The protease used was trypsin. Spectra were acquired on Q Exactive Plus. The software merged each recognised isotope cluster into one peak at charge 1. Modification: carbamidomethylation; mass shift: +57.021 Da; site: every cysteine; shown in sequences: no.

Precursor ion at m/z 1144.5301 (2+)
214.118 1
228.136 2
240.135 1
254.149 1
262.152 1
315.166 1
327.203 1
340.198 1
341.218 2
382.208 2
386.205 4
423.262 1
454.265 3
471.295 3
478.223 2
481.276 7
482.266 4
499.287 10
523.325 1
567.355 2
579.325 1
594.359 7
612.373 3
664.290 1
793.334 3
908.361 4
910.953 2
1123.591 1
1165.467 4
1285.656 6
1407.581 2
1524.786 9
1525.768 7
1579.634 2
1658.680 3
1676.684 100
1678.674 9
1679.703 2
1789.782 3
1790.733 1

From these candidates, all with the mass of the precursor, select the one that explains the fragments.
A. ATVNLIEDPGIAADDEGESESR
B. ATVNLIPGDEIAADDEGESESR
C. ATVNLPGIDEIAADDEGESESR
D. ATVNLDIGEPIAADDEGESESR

Pick B, ATVNLIPGDEIAADDEGESESR. How many b and y ions match? 12 for A, 14 for B, 11 for C and 10 for D.

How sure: confident
Annotation:
y2: 262.152
y4: 478.223
y6: 664.290
y7: 793.334
y8: 908.361
y11: 1165.467
y13: 1407.581
y15: 1579.634
y16: 1676.684
y17: 1789.782
b4: 386.205
b5: 499.287
b6: 612.373
b11: 1123.591
y16-H2O: 1658.680
b3-H2O: 254.149
b5-H2O: 481.276
b5-NH3: 482.266
b6-H2O: 594.359
a5: 471.295
int VN: 214.118
int NL: 228.136
int TVN: 315.166
int VNL: 327.203
int NLI: 341.218